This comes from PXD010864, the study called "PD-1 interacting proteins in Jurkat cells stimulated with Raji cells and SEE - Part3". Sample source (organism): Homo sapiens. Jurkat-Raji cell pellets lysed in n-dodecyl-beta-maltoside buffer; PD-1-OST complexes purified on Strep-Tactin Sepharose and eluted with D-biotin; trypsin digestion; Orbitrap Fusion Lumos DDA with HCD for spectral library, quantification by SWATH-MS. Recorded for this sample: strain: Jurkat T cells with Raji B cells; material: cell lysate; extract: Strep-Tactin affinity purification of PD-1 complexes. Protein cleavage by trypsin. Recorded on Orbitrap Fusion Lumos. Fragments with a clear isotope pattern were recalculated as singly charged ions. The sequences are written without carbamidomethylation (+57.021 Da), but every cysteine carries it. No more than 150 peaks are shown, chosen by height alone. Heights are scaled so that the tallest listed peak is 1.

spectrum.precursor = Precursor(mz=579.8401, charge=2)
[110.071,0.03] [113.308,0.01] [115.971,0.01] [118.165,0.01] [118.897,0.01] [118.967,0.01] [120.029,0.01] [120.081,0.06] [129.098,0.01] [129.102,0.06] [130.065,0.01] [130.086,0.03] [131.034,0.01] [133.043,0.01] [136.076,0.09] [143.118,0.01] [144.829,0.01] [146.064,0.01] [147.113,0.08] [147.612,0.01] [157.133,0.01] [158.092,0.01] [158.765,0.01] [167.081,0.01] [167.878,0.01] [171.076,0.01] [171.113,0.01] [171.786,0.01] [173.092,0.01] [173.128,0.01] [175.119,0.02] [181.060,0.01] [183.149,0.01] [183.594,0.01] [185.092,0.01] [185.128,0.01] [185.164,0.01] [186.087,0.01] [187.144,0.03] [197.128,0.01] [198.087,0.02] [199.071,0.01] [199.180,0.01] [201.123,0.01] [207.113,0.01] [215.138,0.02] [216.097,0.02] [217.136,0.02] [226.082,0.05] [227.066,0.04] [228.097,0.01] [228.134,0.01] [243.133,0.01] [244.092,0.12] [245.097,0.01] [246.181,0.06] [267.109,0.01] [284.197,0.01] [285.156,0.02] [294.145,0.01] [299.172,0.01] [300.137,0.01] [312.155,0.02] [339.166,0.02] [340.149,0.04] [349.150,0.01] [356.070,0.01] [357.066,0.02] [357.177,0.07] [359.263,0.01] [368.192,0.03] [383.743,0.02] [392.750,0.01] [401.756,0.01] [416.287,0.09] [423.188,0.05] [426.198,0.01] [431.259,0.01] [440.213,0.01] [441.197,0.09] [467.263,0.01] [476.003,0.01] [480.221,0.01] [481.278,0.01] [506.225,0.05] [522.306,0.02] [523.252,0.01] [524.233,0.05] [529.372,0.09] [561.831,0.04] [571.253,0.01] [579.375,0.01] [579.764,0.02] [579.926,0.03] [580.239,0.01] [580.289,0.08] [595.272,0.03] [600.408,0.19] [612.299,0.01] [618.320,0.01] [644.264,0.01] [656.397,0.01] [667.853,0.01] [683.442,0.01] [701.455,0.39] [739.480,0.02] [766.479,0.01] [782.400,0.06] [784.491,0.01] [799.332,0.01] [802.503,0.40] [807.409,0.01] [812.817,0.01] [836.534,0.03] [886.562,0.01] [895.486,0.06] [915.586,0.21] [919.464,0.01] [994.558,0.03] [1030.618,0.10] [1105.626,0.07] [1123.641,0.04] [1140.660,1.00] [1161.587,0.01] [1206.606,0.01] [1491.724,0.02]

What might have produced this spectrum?
QDLTTALGLVK
Match confidence: 0.99
Other candidates: none

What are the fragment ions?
[(802.503, "y8"), (701.455, "y7"), (915.586, "y9"), (600.408, "y6"), (244.092, "b2"), (1030.618, "y10"), (416.287, "y4"), (529.372, "y5"), (441.197, "b4-NH3"), (147.113, "y1"), (357.177, "b3"), (129.102, "y1-H2O"), (782.400, "b8-H2O"), (246.181, "y2"), (895.486, "b9-H2O"), (226.082, "b2-H2O"), (340.149, "b3-NH3"), (227.066, "b2-NH3"), (187.144, "internal LT-CO"), (130.086, "y1-NH3"), (994.558, "b10-H2O"), (339.166, "b3-H2O"), (215.138, "internal LT"), (216.097, "a2"), (359.263, "y3"), (143.118, "internal LG-CO"), (401.756, "y8++"), (784.491, "y8-H2O"), (392.750, "y8-H2O++"), (245.097, "b2 M+1"), (197.128, "internal LT-H2O"), (185.128, "internal AL"), (612.299, "b6-H2O"), (173.092, "internal TA"), (440.213, "b4-H2O"), (284.197, "internal LGL"), (683.442, "y7-H2O"), (157.133, "internal AL-CO"), (171.113, "internal LG")]

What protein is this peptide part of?
Rho guanine nucleotide exchange factor 2 (ARHGEF2, Q92974), residues 413 to 423.